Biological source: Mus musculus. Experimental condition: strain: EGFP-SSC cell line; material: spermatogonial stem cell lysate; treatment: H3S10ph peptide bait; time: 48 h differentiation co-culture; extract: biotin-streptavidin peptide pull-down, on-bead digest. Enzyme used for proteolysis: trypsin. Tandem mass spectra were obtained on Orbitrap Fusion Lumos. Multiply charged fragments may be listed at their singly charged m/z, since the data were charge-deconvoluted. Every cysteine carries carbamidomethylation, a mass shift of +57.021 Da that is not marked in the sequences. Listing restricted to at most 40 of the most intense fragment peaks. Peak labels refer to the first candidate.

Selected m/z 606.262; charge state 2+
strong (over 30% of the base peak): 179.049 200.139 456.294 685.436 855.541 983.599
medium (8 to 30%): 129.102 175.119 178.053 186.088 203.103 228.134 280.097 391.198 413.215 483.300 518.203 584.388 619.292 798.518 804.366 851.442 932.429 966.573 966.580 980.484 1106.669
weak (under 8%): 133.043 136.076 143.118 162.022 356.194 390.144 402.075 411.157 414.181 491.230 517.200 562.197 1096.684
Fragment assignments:
m/z 133.04: imm. C(cam)
m/z 179.05: y1
m/z 280.10: y2
m/z 390.14: y3-H2O
m/z 391.20: b3
m/z 518.20: y4-H2O
m/z 619.29: b5
m/z 804.37: b7
m/z 932.43: b8
Candidate sequences:
#1 KFDPMGQQTC - almost certain, 99%
Formula: C50H78N14O17S2; Calculated mass: 1210.5111 Da; Explained intensity: 18%; Bond coverage: 5 of 9; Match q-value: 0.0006; Protein: H/ACA ribonucleoprotein complex subunit 3 (Nop10, Q9CQS2); Residues: 19-28; Observed mass: 1210.509 Da; Peptide ends: one end was not made by the enzyme; Residues whose order the peaks leave open: K1-D3, P4-M5, G6-Q7